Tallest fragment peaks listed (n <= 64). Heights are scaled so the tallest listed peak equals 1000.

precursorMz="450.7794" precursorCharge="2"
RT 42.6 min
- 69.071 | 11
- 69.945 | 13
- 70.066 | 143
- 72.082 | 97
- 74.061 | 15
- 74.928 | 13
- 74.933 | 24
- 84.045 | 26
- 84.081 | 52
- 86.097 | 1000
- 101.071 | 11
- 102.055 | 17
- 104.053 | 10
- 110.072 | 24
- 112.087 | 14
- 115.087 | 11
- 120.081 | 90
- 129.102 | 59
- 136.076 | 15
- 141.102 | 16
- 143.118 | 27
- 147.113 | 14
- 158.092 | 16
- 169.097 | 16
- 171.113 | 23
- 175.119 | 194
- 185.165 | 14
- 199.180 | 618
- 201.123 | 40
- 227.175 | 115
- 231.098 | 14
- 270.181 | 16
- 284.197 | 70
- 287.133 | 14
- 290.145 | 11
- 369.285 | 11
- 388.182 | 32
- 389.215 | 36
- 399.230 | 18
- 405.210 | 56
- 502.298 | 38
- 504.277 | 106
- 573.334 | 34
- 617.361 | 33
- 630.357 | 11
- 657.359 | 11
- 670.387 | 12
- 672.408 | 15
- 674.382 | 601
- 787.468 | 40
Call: LIGLVTER - very high
PTMs: none
Formula: C40H73N11O12
Calculated monoisotopic mass: 899.5440 Da
Precursor error: +0.3 ppm
Explained intensity: 82%
Backbone bonds with an ion: 6 of 7
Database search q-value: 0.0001
Order not shown by the fragments: T6-E7
Fragment assignments:
- V immonium, 72.082
- T immonium, 74.061
- E-H2O immonium, 84.045
- L/I immonium, 86.097
- E immonium, 102.055
- R-NH3 immonium, 112.087
- int(IG-CO), 143.118
- y(1)-NH3, 158.092
- int(IG), 171.113
- y(1), 175.119
- a(2), 199.180
- int(VT), 201.123
- b(2), 227.175
- int(TE), 231.098
- int(GLV), 270.181
- b(3), 284.197
- y(2)-NH3, 287.133
- y(3)-NH3, 388.182
- y(3), 405.210
- y(4), 504.277
- y(5), 617.361
- y(6)-NH3, 657.359
- y(6), 674.382
- y(7), 787.468
Probably co-isolated: M[+15.9949]KEEFPAIVDR (3+), giving y(2) 290.145, y(3) 389.215, y(4) 502.298, y(5) 573.334, y(6) 670.387

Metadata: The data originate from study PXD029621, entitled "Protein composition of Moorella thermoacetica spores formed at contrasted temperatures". The sample under study is from Moorella thermoacetica ATCC 39073. Recorded for this sample: strain: ATCC 39073; material: spores; treatment: sporulation at 55 °C; medium: meat liver agar; extract: total spore protein extract. Cleaved with trypsin. Acquisition: HCD on Exactive Plus.